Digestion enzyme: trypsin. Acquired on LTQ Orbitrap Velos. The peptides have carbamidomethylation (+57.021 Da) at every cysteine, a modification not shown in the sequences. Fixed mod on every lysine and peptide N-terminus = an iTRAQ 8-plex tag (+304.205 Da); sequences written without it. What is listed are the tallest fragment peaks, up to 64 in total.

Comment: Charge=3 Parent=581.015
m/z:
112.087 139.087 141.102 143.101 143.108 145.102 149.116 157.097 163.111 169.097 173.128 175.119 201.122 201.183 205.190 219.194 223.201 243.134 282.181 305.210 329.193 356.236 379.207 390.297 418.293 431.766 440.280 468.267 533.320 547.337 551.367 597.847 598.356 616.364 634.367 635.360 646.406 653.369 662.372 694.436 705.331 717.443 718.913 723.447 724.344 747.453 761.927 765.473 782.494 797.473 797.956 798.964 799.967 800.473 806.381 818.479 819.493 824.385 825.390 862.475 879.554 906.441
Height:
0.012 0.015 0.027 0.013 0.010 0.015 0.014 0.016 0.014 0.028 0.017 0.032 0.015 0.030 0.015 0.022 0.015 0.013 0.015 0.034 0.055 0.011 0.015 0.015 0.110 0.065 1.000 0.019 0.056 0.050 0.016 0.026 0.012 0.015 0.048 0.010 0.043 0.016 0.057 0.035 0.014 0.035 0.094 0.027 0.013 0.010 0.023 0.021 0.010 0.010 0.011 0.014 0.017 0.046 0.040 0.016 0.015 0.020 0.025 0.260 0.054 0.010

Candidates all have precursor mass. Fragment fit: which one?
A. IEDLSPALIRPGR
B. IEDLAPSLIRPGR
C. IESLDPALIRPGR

C
The b and y ions that match come to 11 for A, 7 for B and 13 for C.

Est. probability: 0.99
Ion assignments:
m/z 112.087: imm. R-NH3
m/z 141.102: int PA-CO
m/z 169.097: int PA
m/z 173.128: int SL-CO
m/z 175.119: y1
m/z 201.122: int SL
m/z 282.181: int PAL
m/z 305.210: intact tag
m/z 329.193: y3
m/z 356.236: y6²⁺
m/z 390.297: a1
m/z 418.293: b1
m/z 431.766: y8-NH3²⁺
m/z 440.280: y8²⁺
m/z 468.267: y4-NH3
m/z 547.337: b2
m/z 551.367: int PALIR
m/z 597.847: y11²⁺
m/z 616.364: b3-H2O
m/z 634.367: b3
m/z 653.369: y12-H2O²⁺
m/z 662.372: y12²⁺
m/z 694.436: y6-NH3
m/z 747.453: b4
m/z 765.473: y7-NH3
m/z 782.494: y7
m/z 862.475: b5
m/z 879.554: y8